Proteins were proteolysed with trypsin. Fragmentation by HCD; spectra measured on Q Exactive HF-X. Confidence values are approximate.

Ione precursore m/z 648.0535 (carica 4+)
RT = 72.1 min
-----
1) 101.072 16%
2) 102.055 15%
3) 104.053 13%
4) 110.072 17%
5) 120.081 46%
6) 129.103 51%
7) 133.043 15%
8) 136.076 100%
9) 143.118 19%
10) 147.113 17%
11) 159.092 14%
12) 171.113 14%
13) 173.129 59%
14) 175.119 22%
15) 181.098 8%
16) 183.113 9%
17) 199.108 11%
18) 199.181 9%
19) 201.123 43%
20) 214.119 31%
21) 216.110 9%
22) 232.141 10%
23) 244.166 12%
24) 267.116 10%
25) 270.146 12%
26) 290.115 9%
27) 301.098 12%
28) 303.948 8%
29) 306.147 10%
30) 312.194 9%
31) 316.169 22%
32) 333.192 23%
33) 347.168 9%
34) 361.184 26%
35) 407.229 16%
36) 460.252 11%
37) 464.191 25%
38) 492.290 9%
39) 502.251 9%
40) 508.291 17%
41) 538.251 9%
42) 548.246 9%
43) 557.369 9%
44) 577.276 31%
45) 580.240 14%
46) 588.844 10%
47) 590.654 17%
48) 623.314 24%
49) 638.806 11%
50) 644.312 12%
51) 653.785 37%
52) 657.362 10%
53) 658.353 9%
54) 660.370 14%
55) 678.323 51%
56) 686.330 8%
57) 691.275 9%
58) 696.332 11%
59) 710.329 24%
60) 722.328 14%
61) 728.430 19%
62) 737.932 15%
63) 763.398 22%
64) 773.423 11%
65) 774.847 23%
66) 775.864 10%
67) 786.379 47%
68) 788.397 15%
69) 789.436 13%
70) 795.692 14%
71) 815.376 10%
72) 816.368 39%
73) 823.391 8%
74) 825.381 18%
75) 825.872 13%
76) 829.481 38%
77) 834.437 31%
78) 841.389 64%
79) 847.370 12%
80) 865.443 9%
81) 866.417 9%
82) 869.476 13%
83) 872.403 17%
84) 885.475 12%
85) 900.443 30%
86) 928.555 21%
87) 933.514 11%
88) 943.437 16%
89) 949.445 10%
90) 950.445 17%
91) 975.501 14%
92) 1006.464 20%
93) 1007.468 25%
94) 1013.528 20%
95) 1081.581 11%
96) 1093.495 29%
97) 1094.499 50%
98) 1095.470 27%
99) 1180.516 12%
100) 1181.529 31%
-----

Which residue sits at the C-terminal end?
R, that is, arginine.

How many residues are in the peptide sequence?
21 amino acid residues.

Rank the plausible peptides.
MYSHPLHNDPNLETVYTLC(cam)ER
Posterior probability: 0.99
Alternatives: n/a

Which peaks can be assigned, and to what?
[(136.076, "immonium Y"), (841.389, "y6"), (678.323, "y5"), (816.368, "b14-H2O++"), (653.785, "b11++"), (577.276, "y4"), (1095.470, "b9"), (464.191, "y3"), (710.329, "b12++"), (774.847, "b13++"), (175.119, "y1"), (825.381, "b14++"), (110.072, "immonium H"), (102.055, "immonium E"), (133.043, "immonium C(cam)"), (104.053, "immonium M"), (267.116, "a2"), (548.246, "b9++"), (823.391, "y6-H2O")]
Apparently also in the isolation window: LSSGYYDFSVR (2+, m/z 647.31): b2 201.123, y4 508.291, y5 623.314, y6 786.379, y7 949.445, y8 1006.464, y9 1093.495